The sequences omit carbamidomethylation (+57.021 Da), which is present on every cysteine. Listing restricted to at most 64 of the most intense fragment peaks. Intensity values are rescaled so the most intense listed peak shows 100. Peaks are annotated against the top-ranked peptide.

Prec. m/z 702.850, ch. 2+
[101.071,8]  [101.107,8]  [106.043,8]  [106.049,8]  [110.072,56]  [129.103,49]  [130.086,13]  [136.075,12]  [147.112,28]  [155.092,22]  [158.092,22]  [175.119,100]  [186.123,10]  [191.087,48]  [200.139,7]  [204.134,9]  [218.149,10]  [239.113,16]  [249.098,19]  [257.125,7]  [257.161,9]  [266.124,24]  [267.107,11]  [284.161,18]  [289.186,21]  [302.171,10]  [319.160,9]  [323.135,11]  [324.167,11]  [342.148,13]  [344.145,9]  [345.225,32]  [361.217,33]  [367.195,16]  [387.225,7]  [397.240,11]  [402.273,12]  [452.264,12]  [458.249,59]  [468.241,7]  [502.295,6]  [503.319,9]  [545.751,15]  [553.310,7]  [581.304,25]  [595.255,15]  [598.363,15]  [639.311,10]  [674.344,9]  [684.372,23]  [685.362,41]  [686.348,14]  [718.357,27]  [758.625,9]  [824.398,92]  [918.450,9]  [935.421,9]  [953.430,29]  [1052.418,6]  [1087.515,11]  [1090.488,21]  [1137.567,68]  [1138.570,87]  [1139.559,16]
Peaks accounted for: 147.112 (y1 +K) | 367.195 (y3 +GY) | 468.241 (y4 +T) | 824.398 (y7 +PMQ) | 953.430 (y8 +E) | 1090.488 (y9 +H) | 545.751 (y9^2) | 452.264 (b4) | 581.304 (b5 +E) | 129.103 (y1-18) | 130.086 (y1-17) | 935.421 (y8-18) | 101.107 (a1) | 553.310 (a5) | 324.167 (internal SVH) | 101.071 (immonium Q) | 110.072 (immonium H) | 136.075 (immonium Y)
Leading candidate: KSVHEPMQTGYK [0.98]
Chemical formula: C61H97N17O19S; Monoisotopic mass: 1403.6867 Da; Share of listed intensity explained: 31%; Protein: ATP synthase subunit alpha (atpA, A0ABY3Z0A8); Location: 144-155; Residues whose order the peaks leave open: K1-V3, P6-Q8, G10-Y11

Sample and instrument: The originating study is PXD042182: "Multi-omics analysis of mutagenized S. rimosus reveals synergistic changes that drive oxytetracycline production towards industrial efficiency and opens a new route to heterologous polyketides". The analysed material came from Streptomyces rimosus subsp. rimosus. Experimental condition: material: cells. The proteins underwent trypsin digestion. Instrument for these spectra: Q Exactive HF. Fragment peaks have been charge-reduced to 1+ wherever their charge could be determined.